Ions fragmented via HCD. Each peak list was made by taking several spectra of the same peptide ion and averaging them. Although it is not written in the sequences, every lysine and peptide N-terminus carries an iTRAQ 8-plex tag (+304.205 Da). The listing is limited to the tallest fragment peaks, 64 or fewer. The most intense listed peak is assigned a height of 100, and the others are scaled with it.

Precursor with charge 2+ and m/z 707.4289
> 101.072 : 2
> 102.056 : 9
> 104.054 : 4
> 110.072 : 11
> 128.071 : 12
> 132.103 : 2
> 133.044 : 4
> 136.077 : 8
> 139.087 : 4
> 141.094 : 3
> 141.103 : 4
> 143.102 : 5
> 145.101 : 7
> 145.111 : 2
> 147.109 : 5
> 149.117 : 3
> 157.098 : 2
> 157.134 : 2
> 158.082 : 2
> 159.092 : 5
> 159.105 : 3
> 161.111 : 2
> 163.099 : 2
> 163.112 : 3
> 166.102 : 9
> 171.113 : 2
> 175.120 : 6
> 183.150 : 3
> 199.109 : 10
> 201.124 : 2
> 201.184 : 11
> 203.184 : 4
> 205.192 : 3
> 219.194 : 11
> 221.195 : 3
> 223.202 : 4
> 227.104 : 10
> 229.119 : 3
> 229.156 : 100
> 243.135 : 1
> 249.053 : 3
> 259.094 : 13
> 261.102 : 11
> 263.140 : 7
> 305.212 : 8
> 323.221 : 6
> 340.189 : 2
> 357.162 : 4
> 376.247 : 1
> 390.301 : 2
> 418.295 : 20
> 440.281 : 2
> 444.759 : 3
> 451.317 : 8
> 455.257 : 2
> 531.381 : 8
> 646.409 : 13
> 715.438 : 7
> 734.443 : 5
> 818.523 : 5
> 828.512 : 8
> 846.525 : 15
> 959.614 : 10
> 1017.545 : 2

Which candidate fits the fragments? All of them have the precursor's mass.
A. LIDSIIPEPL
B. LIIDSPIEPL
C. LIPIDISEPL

Choose A, LIDSIIPEPL. b and y ions matched to peaks: 8 for A, 5 for B and 4 for C.

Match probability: 99%
Explained peaks: 229.156 [y2] | 418.295 [b1] | 846.525 [b5] | 646.409 [b3] | 227.104 [internal PE] | 959.614 [b6] | 199.109 [internal PE-CO] | 102.056 [imm(E)] | 828.512 [b5-H2O] | 531.381 [b2] | 305.212 [intact tag] | 715.438 [b4-H2O] | 818.523 [a5] | 229.119 [internal ID] | 201.124 [internal SI] | 340.189 [y3-H2O] | 390.301 [a1] | 132.103 [y1] | 455.257 [y4]